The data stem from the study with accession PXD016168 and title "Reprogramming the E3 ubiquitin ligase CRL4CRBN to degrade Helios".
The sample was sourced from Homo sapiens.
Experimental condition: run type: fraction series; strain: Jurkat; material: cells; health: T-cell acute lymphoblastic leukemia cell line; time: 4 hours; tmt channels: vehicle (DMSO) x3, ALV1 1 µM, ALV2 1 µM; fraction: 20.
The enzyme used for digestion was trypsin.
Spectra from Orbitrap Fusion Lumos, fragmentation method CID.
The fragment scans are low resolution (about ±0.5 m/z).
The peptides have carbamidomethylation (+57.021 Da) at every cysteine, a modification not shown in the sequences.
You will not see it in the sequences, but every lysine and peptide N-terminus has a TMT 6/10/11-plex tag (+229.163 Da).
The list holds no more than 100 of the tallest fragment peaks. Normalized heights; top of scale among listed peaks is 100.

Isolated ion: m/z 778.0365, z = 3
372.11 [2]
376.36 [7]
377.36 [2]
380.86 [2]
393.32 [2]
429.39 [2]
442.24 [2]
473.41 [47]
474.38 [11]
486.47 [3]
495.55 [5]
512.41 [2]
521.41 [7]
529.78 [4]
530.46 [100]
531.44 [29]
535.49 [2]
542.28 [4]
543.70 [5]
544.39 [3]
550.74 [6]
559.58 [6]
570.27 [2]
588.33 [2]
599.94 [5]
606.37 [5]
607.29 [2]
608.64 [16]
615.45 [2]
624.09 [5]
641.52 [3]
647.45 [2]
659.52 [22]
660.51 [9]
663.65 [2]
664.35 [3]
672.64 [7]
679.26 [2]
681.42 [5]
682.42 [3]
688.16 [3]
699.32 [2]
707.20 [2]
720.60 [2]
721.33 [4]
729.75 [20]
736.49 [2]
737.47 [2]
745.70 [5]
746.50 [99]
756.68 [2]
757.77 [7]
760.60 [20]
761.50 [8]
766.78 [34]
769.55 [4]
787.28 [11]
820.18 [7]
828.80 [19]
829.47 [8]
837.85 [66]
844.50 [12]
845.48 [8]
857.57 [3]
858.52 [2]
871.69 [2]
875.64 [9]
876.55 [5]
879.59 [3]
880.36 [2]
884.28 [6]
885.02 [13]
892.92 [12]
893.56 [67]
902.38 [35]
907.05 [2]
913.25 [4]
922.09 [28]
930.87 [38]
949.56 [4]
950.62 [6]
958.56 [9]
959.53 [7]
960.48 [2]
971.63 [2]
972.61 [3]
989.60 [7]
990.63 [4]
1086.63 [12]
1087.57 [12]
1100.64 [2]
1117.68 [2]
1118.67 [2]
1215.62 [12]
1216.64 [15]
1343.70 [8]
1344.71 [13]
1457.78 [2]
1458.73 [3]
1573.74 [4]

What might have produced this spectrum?
1) YQCYNQEQNDTEGPK 0.99

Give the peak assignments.
y3: 530.46
b11++: 837.85
y2: 473.41
b13++: 930.87
y3 isotope: 531.44
y4: 659.52
b9++: 729.75
y5: 760.60
b7++: 608.64
b7: 1215.62
b4: 844.50
b12-H2O++: 892.92
b6: 1086.63
y2 isotope: 474.38
b10++: 787.28
y6: 875.64
b5: 958.56
y4 isotope: 660.51
b8: 1343.70
b4 isotope: 845.48
y5 isotope: 761.50
y1: 376.36
b5 isotope: 959.53
y7: 989.60
b2: 521.41
y8++: 559.58
y6 isotope: 876.55
b3: 681.42
y9++: 624.09
y7++: 495.55
y7 isotope: 990.63
y4-H2O: 641.52
y6-H2O: 857.57
b3 isotope: 682.42
y7-NH3: 972.61
y10++: 688.16
b3-NH3: 664.35
y3-H2O: 512.41
y7-H2O: 971.63
y1 isotope: 377.36
b1: 393.32
y8: 1117.68
b9: 1457.78

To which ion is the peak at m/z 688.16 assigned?
Assignment for m/z 688.16: y10++, i.e. the last 10 residues (QEQNDTEGPK), charge 2+.

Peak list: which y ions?
y1, y2, y3, y4, y5, y6, y7, y8, y9 and y10.

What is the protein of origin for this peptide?
Centrosome-associated protein 350 (CEP350, Q5VT06), residues 2588 to 2602.